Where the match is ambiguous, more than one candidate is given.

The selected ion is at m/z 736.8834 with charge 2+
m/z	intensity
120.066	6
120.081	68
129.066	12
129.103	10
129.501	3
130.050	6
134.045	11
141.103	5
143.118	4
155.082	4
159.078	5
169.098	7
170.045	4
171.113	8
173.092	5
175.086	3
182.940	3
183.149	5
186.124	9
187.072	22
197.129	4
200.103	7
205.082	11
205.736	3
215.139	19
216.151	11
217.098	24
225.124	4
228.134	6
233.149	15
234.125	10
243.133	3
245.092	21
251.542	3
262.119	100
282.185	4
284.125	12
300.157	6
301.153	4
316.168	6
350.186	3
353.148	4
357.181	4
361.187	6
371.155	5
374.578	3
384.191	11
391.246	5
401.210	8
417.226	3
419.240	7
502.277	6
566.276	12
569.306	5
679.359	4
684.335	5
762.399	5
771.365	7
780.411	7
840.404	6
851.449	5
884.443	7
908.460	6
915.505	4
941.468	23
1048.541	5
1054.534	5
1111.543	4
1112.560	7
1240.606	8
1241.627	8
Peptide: KASNPADSLGLGELT [99%]
Elemental formula: C62H105N17O24 | Theoretical neutral mass: 1471.7518 Da | Bond coverage: 9 of 14 | Precursor neutral mass: 1471.752 Da | Peptide ends: one end was not made by the enzyme | Order not shown by the fragments: K1-N4, P5-A6, G12-E13
Assigned peaks:
120.066	y1
233.149	y2
401.210	b4
569.306	b6
684.335	b7
771.365	b8
884.443	b9
941.468	b10
1054.534	b11
1240.606	b13
215.139	y2-H2O
384.191	b4-NH3

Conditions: Sample conditions: material: conidial surface peptides (trypsin shaving); medium: potato dextrose agar. Proteins were subjected to digestion with trypsin. MS used: Q Exactive HF.